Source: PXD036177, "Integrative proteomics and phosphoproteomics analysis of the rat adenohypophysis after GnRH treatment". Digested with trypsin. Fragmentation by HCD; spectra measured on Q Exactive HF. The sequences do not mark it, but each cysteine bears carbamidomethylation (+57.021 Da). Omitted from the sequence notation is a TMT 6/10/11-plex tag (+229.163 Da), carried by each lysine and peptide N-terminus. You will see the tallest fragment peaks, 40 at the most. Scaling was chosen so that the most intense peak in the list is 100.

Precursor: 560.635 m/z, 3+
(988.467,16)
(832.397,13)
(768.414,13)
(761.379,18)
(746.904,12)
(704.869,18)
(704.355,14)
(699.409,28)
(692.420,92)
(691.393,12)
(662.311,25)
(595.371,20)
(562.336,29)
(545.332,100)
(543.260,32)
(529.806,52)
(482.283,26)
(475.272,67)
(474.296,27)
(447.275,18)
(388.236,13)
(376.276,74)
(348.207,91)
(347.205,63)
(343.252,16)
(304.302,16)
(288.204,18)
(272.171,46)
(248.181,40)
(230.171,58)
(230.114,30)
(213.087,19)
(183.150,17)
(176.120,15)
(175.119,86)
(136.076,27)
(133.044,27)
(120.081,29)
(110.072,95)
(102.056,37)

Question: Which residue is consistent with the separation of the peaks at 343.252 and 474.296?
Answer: Here the gap is 131.044, a match for methionine (M) with its residue mass of 131.040.

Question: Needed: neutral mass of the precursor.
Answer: Multiplying (m/z − 1.00728) by 3 gives a neutral mass of 1678.883 Da.

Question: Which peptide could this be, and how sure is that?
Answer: LMAPGCEPLAVHR
Reliability: 0.99
Alternatives: none

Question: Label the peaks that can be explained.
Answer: y1+ at 175.119, y4+ at 482.283, y5+ at 595.371, y6+ at 692.420, b1+ at 343.252, b2+ at 474.296, b3+ at 545.332, b5+ at 699.409, b7+ at 988.467, imm(E) at 102.056, imm(H) at 110.072, imm(C(cam)) at 133.044, cleaved tag at 230.171, y1+ 13C at 176.120

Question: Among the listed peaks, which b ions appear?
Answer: b1, b2, b3, b5 and b7.

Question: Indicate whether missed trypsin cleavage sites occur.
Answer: No.

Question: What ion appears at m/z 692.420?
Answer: The peak at m/z 692.420 is the ion y6+, which here means the last 6 residues (PLAVHR), charge 1+.